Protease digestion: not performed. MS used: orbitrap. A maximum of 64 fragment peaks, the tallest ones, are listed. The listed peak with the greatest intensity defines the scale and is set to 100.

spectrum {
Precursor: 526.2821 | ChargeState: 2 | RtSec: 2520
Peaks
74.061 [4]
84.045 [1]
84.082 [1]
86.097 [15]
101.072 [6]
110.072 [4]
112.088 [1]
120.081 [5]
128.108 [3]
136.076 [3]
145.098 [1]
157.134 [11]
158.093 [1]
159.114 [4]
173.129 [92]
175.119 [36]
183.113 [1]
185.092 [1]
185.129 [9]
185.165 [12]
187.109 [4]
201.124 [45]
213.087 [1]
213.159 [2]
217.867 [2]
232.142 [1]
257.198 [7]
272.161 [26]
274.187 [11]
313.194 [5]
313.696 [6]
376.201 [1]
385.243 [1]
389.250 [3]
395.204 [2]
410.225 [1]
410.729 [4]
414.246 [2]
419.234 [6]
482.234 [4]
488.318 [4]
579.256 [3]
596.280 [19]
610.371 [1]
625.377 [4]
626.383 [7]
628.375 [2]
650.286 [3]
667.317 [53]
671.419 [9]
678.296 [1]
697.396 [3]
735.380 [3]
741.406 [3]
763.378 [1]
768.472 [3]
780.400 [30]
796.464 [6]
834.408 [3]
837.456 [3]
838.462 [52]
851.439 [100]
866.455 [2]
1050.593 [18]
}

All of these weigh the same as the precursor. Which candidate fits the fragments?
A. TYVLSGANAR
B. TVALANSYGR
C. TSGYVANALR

TVALANSYGR, candidate B. Ion matches (b and y): 1 for A, 11 for B and 1 for C.

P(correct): 0.99
Labelled peaks: y8 at 851.439; a2 at 173.129; y6 at 667.317; b2 at 201.124; y1 at 175.119; y7 at 780.400; b3 at 272.161; y5 at 596.280; imm(L/I) at 86.097; int(AL-CO) at 157.134; int(AL) at 185.129; a1 at 74.061; y4 at 482.234; y8-NH3 at 834.408; y5-NH3 at 579.256; imm(Y) at 136.076; y6-NH3 at 650.286; y3 at 395.204; y2 at 232.142; y1-NH3 at 158.093; y7-NH3 at 763.378; b2-H2O at 183.113; imm(R-NH3) at 112.088; b4 at 385.243